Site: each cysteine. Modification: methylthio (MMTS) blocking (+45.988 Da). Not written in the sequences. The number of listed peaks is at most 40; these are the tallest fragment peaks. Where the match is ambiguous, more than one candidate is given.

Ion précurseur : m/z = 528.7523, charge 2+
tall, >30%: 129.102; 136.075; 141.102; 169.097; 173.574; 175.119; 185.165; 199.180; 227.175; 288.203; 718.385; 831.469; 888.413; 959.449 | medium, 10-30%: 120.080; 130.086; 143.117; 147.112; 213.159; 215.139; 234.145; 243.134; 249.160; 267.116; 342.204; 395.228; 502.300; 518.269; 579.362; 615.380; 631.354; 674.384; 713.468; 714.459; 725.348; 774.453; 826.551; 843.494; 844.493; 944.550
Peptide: PAYSQDTFK
Reliability: secure, 99%
Share of listed intensity explained: 28% | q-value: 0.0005 | Source protein: Dolichyl-diphosphooligosaccharide--protein glycosyltransferase subunit 1 (Rpn1, Q91YQ5) | Position in protein: 208-216 | Measured neutral mass: 1055.490 Da | Cleavage: one end was not made by the enzyme
Peak assignments: y1 (147.112), y3 (395.228), y6 (725.348), y7 (888.413), y8 (959.449), b2 (169.097), y1-H2O (129.102), y1-NH3 (130.086), a2 (141.102), imm(F) (120.080), imm(Y) (136.075)

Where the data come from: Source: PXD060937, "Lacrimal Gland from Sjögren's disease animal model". Organism(s): Mus musculus. The study compares the lacrimal gland proteome of a mouse model of Sjögren's disease and aqueous-deficient dry eye with wild-type control mice. Lacrimal glands from 38-week-old male NOD-derived NOR/LtJ mice and age- and sex-matched BALB/c controls were analysed by label-free quantitative proteomics. Recorded for this sample: material: lacrimal gland; strain: NOR/LtJ (NOD-derived); health: Sjögren's disease model (dry eye); time: 38 weeks of age; extract: urea lysate, S-Trap tryptic digest. The proteins were cleaved with trypsin. Instrument and fragmentation method: Orbitrap Fusion ETD, HCD.